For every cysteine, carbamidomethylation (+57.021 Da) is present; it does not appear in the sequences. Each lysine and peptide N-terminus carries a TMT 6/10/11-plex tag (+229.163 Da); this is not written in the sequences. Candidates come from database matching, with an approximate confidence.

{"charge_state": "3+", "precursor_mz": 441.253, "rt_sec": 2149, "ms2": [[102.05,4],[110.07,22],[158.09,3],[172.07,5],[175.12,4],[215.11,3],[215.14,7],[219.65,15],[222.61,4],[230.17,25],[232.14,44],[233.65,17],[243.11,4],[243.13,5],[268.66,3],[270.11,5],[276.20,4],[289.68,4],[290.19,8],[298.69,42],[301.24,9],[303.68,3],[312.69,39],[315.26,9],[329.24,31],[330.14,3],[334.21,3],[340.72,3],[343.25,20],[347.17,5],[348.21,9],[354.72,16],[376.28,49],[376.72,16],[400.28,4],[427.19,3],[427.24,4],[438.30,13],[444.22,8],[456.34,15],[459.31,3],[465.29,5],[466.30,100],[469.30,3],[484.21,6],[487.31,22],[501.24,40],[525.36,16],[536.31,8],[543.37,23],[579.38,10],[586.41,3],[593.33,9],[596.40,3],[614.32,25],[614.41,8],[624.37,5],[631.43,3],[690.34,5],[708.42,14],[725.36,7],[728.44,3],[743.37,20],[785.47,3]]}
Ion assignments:
102.05: imm. E
110.07: imm. H
158.09: y1-NH3
175.12: y1
215.11: y2-NH3
215.14: int(IE-CO)
222.61: y4 2+
230.17: whole tag
232.14: y2
233.65: b2 2+
243.13: int(IE)
270.11: int(GPD)
290.19: b3 2+
301.24: a1
329.24: b1
330.14: y3-NH3
347.17: y3
354.72: b4 2+
427.19: y4-NH3
438.30: a2
444.22: y4
466.30: b2
484.21: y5-NH3
501.24: y5
579.38: b3
614.32: y6
708.42: b4
725.36: y7-H2O
743.37: y7
Peptide matches:
1. VHIEIGPDGR: very strong, 99%
Formula: C55[13C]4H97N16[15N]O17 | Intensity explained: 55% | Cleavages seen: 9 of 9 | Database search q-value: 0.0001 | Stretches of unproven order: none

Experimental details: The sample material stems from Felis catus. Conditions of this sample: material: kidney medulla. The protease here was trypsin. Instrument used: Orbitrap Fusion Lumos.